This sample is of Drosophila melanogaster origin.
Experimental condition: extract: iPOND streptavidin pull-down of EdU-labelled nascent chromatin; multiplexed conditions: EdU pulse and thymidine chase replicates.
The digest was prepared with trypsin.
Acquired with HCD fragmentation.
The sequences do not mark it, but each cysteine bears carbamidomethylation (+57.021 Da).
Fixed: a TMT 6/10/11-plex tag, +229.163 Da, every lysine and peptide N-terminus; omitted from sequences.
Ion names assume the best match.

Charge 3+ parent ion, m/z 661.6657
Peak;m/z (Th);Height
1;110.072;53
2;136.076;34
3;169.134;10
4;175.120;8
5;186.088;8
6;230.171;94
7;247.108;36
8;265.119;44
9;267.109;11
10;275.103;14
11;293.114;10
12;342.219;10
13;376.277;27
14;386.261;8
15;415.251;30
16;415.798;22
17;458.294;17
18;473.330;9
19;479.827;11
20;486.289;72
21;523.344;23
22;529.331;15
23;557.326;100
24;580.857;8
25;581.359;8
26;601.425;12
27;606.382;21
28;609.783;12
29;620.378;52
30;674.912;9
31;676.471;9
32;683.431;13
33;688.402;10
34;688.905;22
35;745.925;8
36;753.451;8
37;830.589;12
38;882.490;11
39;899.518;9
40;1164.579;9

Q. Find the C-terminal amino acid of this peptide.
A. It is aspartate (D).

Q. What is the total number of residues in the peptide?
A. Residues: 14.

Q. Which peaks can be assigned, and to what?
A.
mz,ion
415.251,b2
486.289,b3
557.326,b4
753.451,b6
882.490,b7
620.378,b8(2+)
688.905,b9(2+)
458.294,a3
529.331,a4
186.088,internal NA
267.109,internal HE
683.431,internal PVEK
110.072,imm H
230.171,cleaved tag

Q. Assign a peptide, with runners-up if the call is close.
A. ANAAPVEKHEDNDD, 0.99

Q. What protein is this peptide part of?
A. Chromosomal protein D1 (D1, P22058), residues 226 to 239.